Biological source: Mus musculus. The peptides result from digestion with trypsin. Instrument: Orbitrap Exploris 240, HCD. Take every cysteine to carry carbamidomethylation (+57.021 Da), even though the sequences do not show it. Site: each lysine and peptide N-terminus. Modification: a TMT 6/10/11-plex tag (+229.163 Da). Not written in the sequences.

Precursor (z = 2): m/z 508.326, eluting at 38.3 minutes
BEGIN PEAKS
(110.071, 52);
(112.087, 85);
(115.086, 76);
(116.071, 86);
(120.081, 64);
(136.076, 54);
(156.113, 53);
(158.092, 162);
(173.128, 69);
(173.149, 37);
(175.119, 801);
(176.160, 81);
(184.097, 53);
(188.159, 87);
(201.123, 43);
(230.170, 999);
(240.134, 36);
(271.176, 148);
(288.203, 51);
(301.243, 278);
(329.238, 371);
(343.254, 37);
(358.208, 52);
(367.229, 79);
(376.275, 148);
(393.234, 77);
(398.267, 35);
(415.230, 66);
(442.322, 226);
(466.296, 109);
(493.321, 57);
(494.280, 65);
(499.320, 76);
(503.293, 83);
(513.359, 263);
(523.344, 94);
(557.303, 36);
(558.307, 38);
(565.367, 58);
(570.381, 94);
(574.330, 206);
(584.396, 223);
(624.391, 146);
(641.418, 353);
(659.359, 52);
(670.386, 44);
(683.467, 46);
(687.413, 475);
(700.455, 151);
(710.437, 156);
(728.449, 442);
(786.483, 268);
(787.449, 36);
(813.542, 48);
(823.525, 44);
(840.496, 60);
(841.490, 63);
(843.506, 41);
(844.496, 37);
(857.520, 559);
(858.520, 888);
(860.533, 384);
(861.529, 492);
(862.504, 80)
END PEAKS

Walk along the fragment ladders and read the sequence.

Precursor at m/z 508.326 and 2+, hence neutral mass 1014.637 Da.

The y-ion series, read from the C-terminus, with a start of 19.018 (water plus a proton):
y1 175.119: +156.101 = R
y2 288.203: +113.084 = L/I
y(n) 503.293: +215.090 = a gap (could be N + T, or Q + S, in either order)
y(n) 574.330: +71.037 = A
y(n) 687.413: +113.083 = L/I
From the last y ion up to MH+: 328.23 = V with the terminal +229.16

b series | from N-terminus | start H+ (1.007):
b1 329.238: +328.231 = V with the terminal +229.16
b2 442.322: +113.084 = L/I
b3 513.359: +71.037 = A
b4 584.396: +71.037 = A
b5 641.418: +57.022 = G
b6 728.449: +87.031 = S
MH+ - H2O - last b ion: 269.19 = a gap (could be L/I + R, in either order)

The peptide comes out as VLAAGSLR, calculated mass 1014.639 Da. Note that the steps do not separate L from I.

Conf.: very strong, 99%
Peaks accounted for:
cleaved tag: 230.170
y1: 175.119
y7: 687.413
b6: 728.449
b1: 329.238
b5: 641.418
a1: 301.243
b3: 513.359
b2: 442.322
b4: 584.396
y6: 574.330
y1-NH3: 158.092
b6-H2O: 710.437
a6: 700.455
y2-NH3: 271.176
immonium R-NH3: 112.087
y5: 503.293
p-H2O 2+: 499.320
internal SL-CO: 173.128
y4-NH3: 415.230
y3-NH3: 358.208
y2: 288.203
y7-NH3: 670.386
b7-H2O: 823.525
internal SL: 201.123
y6-NH3: 557.303